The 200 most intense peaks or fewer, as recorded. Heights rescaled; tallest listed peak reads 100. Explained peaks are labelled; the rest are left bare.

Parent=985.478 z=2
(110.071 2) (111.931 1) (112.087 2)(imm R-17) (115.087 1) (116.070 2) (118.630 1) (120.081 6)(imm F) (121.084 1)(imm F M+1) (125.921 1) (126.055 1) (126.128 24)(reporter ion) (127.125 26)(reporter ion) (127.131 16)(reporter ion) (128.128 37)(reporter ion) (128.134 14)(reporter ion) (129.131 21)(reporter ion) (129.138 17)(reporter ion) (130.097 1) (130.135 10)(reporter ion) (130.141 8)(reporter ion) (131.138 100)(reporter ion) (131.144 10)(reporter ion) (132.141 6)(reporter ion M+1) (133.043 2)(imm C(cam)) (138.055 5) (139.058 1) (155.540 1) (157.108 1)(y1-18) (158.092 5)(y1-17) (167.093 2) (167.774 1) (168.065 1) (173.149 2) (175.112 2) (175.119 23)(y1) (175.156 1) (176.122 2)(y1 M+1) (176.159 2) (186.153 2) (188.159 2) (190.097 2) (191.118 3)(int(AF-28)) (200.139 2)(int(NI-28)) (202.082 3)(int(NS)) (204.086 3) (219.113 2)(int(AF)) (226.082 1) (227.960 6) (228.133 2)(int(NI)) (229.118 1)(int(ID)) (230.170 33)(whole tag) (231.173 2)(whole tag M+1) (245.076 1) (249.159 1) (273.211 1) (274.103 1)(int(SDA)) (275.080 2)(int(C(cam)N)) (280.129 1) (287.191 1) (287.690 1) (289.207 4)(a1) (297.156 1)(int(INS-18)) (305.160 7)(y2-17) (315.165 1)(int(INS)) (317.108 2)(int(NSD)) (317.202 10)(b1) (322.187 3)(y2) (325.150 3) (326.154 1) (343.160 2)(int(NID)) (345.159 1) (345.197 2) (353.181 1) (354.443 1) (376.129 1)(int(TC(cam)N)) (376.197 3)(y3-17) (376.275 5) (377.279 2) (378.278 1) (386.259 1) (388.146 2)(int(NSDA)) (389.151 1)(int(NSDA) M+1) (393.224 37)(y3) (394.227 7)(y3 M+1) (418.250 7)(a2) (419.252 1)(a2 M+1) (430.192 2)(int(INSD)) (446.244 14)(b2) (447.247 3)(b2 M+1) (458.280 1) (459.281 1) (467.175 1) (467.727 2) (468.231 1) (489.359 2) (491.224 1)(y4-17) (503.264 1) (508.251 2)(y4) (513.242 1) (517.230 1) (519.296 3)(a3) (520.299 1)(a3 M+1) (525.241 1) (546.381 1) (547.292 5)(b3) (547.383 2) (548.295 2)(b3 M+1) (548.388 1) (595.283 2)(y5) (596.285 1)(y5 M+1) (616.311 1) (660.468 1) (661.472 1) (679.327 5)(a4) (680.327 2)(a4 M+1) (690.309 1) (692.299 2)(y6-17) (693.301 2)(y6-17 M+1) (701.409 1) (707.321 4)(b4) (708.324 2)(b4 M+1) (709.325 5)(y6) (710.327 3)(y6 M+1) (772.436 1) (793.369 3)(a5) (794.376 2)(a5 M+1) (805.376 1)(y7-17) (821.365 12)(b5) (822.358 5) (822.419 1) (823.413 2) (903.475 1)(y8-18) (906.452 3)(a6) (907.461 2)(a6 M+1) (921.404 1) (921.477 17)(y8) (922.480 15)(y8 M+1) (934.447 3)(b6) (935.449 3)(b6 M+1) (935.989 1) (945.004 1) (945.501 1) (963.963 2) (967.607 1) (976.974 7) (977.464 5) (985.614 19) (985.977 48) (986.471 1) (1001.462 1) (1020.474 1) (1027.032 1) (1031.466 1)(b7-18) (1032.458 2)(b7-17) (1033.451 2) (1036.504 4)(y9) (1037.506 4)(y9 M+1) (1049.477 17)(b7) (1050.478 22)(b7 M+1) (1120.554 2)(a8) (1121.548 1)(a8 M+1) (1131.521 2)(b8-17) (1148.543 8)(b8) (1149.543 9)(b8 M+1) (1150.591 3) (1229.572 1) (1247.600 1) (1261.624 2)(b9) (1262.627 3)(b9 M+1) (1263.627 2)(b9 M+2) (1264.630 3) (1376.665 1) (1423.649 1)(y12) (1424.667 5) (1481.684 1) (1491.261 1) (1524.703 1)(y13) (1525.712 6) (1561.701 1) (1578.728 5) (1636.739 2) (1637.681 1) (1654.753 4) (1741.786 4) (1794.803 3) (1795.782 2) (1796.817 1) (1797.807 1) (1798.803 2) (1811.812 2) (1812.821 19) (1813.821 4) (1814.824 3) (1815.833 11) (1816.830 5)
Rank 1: (tmt)-SETC(cam)NIDVINSDAFR
Assignment confidence: 99%
Chemical formula: C79[13C]4H133N22[15N]O30S | Backbone bonds with an ion: 14 of 14 | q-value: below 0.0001 | Neutral mass: 1968.941 Da | Order not fixed by the main ion series: none

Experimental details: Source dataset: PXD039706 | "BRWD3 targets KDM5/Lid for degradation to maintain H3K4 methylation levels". The sample analysed here came from Drosophila melanogaster. The sample: material: embryos; time: 18-24 h after egg laying; extract: anti-HA immunoprecipitation; mixed conditions: BRWD3-HA IP and Oregon-R control IP, 3 replicates each. Digestion was done with trypsin. Run on Orbitrap Fusion, fragmented with HCD.